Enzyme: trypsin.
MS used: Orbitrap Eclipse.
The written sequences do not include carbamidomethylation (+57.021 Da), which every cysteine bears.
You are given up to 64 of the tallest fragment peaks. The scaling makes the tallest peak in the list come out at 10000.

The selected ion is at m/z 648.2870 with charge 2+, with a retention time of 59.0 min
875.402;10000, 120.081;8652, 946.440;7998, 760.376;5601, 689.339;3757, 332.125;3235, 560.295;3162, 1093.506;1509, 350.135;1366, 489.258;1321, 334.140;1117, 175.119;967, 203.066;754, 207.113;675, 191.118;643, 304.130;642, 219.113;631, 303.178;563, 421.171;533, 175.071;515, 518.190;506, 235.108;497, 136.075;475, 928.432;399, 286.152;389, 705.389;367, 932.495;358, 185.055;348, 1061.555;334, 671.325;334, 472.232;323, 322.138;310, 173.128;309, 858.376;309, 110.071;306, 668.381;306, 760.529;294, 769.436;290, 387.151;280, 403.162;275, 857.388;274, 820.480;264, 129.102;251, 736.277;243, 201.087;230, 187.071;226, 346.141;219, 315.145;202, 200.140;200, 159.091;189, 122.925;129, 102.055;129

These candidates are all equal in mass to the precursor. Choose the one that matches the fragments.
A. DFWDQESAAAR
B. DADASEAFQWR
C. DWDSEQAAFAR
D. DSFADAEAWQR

Candidate D: DSFADAEAWQR.

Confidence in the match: secure
Matched peaks: imm E at 102.055, imm F at 120.081, imm W at 159.091, a2+ at 175.071, y1+ at 175.119, b2-H2O+ at 185.055, int. AD at 187.071, int. FA-CO at 191.118, int. AE at 201.087, b2+ at 203.066, int. SF-CO at 207.113, int. FA at 219.113, int. SF at 235.108, y2-NH3+ at 286.152, y2+ at 303.178, int. WQ at 315.145, a3+ at 322.138, b3-H2O+ at 332.125, int. FAD at 334.140, b3+ at 350.135, int. ADAE at 387.151, b4-H2O+ at 403.162, b4+ at 421.171, y3-NH3+ at 472.232, y3+ at 489.258, b5-H2O+ at 518.190, y4+ at 560.295, y5-H2O+ at 671.325, y5+ at 689.339, b7+ at 736.277, y6+ at 760.376, y7-H2O+ at 857.388, y7-NH3+ at 858.376, y7+ at 875.402, y8-H2O+ at 928.432, y8+ at 946.440, y9+ at 1093.506